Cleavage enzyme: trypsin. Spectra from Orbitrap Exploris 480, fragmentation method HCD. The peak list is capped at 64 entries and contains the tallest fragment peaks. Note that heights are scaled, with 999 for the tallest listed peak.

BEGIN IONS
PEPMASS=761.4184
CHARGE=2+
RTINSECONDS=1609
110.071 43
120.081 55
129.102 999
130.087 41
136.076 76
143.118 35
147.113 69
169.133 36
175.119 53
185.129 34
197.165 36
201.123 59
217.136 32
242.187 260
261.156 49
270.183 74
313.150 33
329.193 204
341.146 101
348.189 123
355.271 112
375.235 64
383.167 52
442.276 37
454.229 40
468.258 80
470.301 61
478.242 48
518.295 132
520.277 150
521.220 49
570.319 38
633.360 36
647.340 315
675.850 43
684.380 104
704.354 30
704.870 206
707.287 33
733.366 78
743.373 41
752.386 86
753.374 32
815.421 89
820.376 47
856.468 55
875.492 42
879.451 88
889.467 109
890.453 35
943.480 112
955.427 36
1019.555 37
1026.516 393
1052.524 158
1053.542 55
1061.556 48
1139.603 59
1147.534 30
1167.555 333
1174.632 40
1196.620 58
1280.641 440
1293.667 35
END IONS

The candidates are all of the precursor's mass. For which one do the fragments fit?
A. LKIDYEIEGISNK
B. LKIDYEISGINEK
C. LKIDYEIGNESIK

It is A, LKIDYEIEGISNK.

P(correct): 99%
What each peak is: y1-H2O+ 129.102, y1-NH3+ 130.087, imm Y 136.076, y1+ 147.113, int(IS) 201.123, b2+ 242.187, y2+ 261.156, y3+ 348.189, b3+ 355.271, b4+ 470.301, y5+ 518.295, int(KIDY) 520.277, b5+ 633.360, y6+ 647.340, y12++ 704.870, b7+ 875.492, y8+ 889.467, y9+ 1052.524, b9+ 1061.556, y10+ 1167.555, b10+ 1174.632, y11+ 1280.641